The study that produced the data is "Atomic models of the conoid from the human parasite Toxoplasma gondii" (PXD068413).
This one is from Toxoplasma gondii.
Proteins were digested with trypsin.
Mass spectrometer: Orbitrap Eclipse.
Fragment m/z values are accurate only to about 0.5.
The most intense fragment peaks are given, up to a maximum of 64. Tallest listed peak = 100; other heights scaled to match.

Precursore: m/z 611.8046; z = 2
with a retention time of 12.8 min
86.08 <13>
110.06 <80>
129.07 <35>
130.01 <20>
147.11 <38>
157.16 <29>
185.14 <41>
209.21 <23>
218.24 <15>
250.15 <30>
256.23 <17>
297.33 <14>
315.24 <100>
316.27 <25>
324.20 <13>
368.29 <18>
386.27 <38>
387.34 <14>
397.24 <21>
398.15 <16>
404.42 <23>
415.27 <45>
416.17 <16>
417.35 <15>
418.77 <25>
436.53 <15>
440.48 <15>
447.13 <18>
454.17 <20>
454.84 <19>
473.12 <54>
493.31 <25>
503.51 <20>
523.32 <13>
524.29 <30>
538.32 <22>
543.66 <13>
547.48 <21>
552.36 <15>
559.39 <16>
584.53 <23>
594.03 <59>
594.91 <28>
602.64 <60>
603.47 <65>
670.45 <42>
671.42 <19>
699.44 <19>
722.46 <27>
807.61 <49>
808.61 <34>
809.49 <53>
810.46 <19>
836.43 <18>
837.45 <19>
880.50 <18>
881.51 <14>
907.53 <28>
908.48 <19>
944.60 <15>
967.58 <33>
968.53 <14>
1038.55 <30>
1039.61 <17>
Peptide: ALASASSTSGGTGR (90%); alternatively NYHHFHAPAK as its M+1 isotope (5%)
The fragments do not clearly separate these candidates.
Monoisotopic mass: 1221.5949 Da; Explained intensity: 27%; Cleavages seen: 5 of 13; Protein match: Ribosomal protein S11, putative (TGME49_231120, S8F665); Location: 218-231; Organism: Toxoplasma gondii; Measured neutral mass: 1221.595 Da
What each peak is, assuming the first:
y3-H2O+ or a4+	315.24
precursor-H2O++	602.64
y9+	809.49
b2+	185.14
y11+	967.58
y12+	1038.55
y1-H2O+ or a2+	157.16
y8+	722.46
y9+ 13C	810.46
y10+	880.50
y12+ 13C	1039.61
b3+	256.23
y11+ 13C	968.53
imm(L/I)	86.08